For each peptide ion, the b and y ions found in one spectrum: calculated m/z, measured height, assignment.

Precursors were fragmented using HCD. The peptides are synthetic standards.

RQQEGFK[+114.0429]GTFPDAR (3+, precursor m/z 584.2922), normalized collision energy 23
• 175.119   10 "y1"
• 229.622   20 "y4^2"
• 246.156   480 "y2"
• 285.167   30 "b2"
• 303.156   20 "y5^2"
• 361.183   20 "y3"
• 413.226   70 "b3"
• 458.236   390 "y4"
• 494.752   370 "b7^2"
• 503.259   250 "y8^2"
• 523.262   80 "b8^2"
• 542.268   150 "b4"
• 573.786   140 "b9^2"
• 576.793   60 "y9^2"
• 599.290   140 "b5"
• 605.304   320 "y5"
• 647.320   240 "b10^2"
• 669.826   20 "y11^2"
• 706.352   170 "y6"
• 746.358   460 "b6"
• 753.360   350 "b12^2"
• 763.373   999 "y7"
• 988.496   40 "b7"
• 1005.511   40 "y8"
• 1045.517   20 "b8"
• 1146.565   10 "b9"

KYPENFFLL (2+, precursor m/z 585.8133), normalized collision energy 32
• 132.102   549 "y1"
• 245.186   539 "y2"
• 292.166   90 "b2"
• 316.656   50 "b5^2"
• 390.190   70 "b6^2"
• 392.254   20 "y3"
• 518.261   70 "b4"
• 632.304   430 "b5"
• 779.372   999 "b6"
• 879.461   30 "y7"
• 926.441   759 "b7"
• 1039.525   220 "b8"

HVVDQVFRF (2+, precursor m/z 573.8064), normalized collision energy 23
• 166.086   30 "y1"
• 237.135   699 "b2"
• 322.187   20 "y2"
• 336.203   80 "b3"
• 451.230   90 "b4"
• 469.256   30 "y3"
• 491.267   150 "b8^2"
• 568.324   20 "y4"
• 579.289   30 "b5"
• 678.357   30 "b6"
• 696.383   120 "y5"
• 811.410   170 "y6"
• 825.425   20 "b7"
• 910.478   999 "y7"
• 1009.547   210 "y8"

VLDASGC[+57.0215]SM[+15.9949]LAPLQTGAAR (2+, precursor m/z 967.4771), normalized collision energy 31
• 175.119   50 "y1"
• 213.160   50 "b2"
• 246.156   40 "y2"
• 317.193   10 "y3"
• 328.187   90 "b3"
• 374.215   90 "y4"
• 399.224   10 "b4"
• 475.262   130 "y5"
• 486.256   10 "b5"
• 543.277   10 "b6"
• 603.321   90 "y6"
• 703.308   30 "b7"
• 716.405   20 "y7"
• 813.458   999 "y8"
• 884.495   380 "y9"
• 937.375   40 "b9"
• 997.579   150 "y10"
• 1050.459   40 "b10"
• 1121.497   40 "b11"
• 1144.614   40 "y11"
• 1231.646   100 "y12"
• 1391.677   30 "y13"
• 1448.698   60 "y14"
• 1535.730   30 "y15"

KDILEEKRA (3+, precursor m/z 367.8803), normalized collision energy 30
• 244.129   150 "b2"
• 246.156   270 "y2"
• 252.150   180 "y4^2"
• 357.213   280 "b3"
• 373.214   649 "y6^2"
• 374.251   729 "y3"
• 429.756   160 "y7^2"
• 470.297   80 "b4"
• 487.269   669 "y8^2"
• 503.294   749 "y4"
• 632.336   999 "y5"
• 745.420   939 "y6"

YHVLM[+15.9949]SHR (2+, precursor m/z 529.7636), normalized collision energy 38
• 175.119   250 "y1"
• 301.130   999 "b2"
• 312.178   30 "y2"
• 399.210   70 "y3"
• 400.198   260 "b3"
• 448.232   180 "y7^2"
• 546.245   70 "y4"
• 659.329   270 "y5"
• 660.317   20 "b5"
• 758.398   310 "y6"

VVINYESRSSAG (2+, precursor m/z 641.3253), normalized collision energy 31
• 147.076   80 "y2"
• 199.144   819 "b2"
• 312.228   110 "b3"
• 426.271   80 "b4"
• 477.242   40 "y5"
• 485.715   20 "y9^2"
• 542.257   90 "y10^2"
• 564.274   250 "y6"
• 693.316   410 "y7"
• 856.380   589 "y8"
• 970.422   999 "y9"
• 1083.506   819 "y10"
• 1135.574   30 "b10"
• 1182.575   60 "y11"

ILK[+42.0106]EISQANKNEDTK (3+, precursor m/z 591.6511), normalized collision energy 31
• 147.113   70 "y1"
• 227.175   140 "b2"
• 248.160   450 "y2"
• 363.187   40 "y3"
• 397.281   120 "b3"
• 492.230   10 "y4"
• 524.257   10 "y9^2"
• 526.324   70 "b4"
• 567.773   140 "y10^2"
• 606.273   80 "y5"
• 624.315   220 "y11^2"
• 688.836   450 "y12^2"
• 734.368   50 "y6"
• 773.889   999 "y13^2"
• 830.431   450 "y14^2"
• 848.411   90 "y7"
• 919.448   130 "y8"
• 1047.506   40 "y9"
• 1134.539   200 "y10"
• 1247.623   100 "y11"
• 1376.665   50 "y12"

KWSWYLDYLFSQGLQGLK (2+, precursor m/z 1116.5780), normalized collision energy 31
• 147.113   260 "y1"
• 260.197   160 "y2"
• 315.182   420 "b2"
• 317.218   649 "y3"
• 402.214   320 "b3"
• 445.277   519 "y4"
• 558.361   190 "y5"
• 588.293   270 "b4"
• 615.382   749 "y6"
• 743.441   260 "y7"
• 751.356   290 "b5"
• 809.390   20 "b12^2"
• 830.473   859 "y8"
• 837.901   80 "b13^2"
• 864.440   370 "b6"
• 977.541   999 "y9"
• 979.467   490 "b7"
• 986.983   60 "b16^2"
• 1043.525   30 "b17^2"
• 1052.531   70 "y17^2"
• 1090.625   500 "y10"
• 1142.531   190 "b8"
• 1253.689   659 "y11"
• 1255.615   360 "b9"
• 1368.716   649 "y12"
• 1402.683   140 "b10"
• 1481.800   480 "y13"
• 1489.715   30 "b11"
• 1644.863   230 "y14"
• 1830.943   60 "y15"
• 1917.974   70 "y16"